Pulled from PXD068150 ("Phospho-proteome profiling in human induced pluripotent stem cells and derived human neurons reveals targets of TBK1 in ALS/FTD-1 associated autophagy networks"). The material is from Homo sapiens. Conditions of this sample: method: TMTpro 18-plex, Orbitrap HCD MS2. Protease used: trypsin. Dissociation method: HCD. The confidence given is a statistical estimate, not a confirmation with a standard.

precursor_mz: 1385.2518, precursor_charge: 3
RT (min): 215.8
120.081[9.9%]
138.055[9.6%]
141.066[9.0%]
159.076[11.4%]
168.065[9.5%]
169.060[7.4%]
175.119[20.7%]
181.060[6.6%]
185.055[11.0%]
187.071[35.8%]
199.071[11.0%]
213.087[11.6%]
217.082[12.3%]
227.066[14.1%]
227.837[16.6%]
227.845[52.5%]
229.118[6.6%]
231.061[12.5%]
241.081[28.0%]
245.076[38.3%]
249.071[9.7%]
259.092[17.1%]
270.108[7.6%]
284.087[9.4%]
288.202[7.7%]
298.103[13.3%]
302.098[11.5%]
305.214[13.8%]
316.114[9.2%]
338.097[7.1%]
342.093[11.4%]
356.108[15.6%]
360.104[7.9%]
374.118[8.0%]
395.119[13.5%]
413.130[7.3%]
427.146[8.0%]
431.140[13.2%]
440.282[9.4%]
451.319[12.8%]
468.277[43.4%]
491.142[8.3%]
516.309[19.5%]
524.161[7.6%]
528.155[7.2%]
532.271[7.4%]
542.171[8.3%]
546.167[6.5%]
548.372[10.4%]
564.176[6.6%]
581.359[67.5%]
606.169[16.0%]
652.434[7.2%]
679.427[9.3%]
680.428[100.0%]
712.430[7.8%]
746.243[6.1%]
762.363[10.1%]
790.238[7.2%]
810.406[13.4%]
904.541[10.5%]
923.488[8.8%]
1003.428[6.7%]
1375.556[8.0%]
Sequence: [TMTpro]-AAS[Phospho]PVLQEDIDIEGVQSEGQDNGAEDS[Phospho]GDTEDELR picked at isotope +1, 40%; alternatively [TMTpro]-AAS[Phospho]PVLQEDIDIEGVQS[Phospho]EGQDN[Deamidated]GAEDSGDTEDELR, 35%; alternatively anything else, 25%
Observed mass: 4152.734 Da (M+1 peak)
Labelled peaks for the first candidate:
mz,ion
175.119,y1
288.202,y2
305.214,whole tag
516.309,b3-98
532.271,y4
712.430,b5-98
762.363,y6
810.406,b5
923.488,b6
1003.428,y9-98
1375.556,y13-98